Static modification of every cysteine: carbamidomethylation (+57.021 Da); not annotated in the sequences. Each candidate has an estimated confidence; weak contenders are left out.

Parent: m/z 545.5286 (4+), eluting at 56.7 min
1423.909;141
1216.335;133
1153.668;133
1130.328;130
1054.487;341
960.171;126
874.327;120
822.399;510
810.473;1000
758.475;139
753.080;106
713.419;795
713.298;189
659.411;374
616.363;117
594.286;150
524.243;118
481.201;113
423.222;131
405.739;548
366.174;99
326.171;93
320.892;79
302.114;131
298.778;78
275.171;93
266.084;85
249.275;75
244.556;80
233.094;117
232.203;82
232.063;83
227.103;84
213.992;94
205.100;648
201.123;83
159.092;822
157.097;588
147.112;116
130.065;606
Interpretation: TMDIDHILDWQPPEVIQK with an M+1 precursor
Certainty: 90%
Other contenders: -
Calculated monoisotopic mass: 2177.0827 Da
Share of listed intensity explained: 57%
Cleavages seen: 8 of 17
Protein's organism: Homo sapiens
Order taken from the database: T1-M2, D3-H6, I7-D9, W10-Q11, E14-I16
Labelled peaks:
| m/z | ion |
|---|---|
| 147.11 | y1 |
| 275.17 | y2 |
| 616.36 | y5 |
| 713.42 | y6 |
| 810.47 | y7 |
| 405.74 | y7(2+) |
| 233.09 | b2 |
| 713.30 | b6 |
| 1054.49 | b9 |
| 205.10 | a2 |
| 227.10 | int. PE |
| 302.11 | int. DW |
| 326.17 | int. PEV |
| 366.17 | int. IDH |
| 423.22 | int. PPEV |
| 481.20 | int. DIDH |
| 159.09 | immonium W |

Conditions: The biological source of the sample is Homo sapiens. The digestion used trypsin. How were the ions fragmented? By HCD.